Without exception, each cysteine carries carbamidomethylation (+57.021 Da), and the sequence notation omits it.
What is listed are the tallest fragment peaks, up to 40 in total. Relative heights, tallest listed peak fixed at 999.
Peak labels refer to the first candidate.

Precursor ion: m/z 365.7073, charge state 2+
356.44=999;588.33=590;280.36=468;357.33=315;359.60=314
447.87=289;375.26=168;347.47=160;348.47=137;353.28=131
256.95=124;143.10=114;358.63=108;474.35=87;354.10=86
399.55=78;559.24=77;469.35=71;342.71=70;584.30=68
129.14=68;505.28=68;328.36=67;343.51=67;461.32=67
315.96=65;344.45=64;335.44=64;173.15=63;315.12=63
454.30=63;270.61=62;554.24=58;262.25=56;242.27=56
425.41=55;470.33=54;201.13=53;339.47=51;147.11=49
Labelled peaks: 356.44 (prec-H2O 2+); 588.33 (y5); 375.26 (y3); 143.10 (b2); 474.35 (y4); 469.35 (b5); 584.30 (b6); 129.14 (y1-H2O); 262.25 (y2); 147.11 (y1)
Plausible peptides: {"AANVIDK": 0.99}
Modified residues: none
Elemental formula: C31H55N9O11
Theoretical neutral mass: 729.4021 Da
Share of listed intensity explained: 40%
Backbone bonds with an ion: 5 of 6
Observed mass: 729.400 Da
Residues the ladder does not order: none

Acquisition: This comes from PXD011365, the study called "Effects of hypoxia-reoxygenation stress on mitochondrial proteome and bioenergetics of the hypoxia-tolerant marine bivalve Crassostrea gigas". Taxonomy: Magallana gigas. The sample was digested using trypsin. MS2 resolution: low (0.5 m/z tolerance).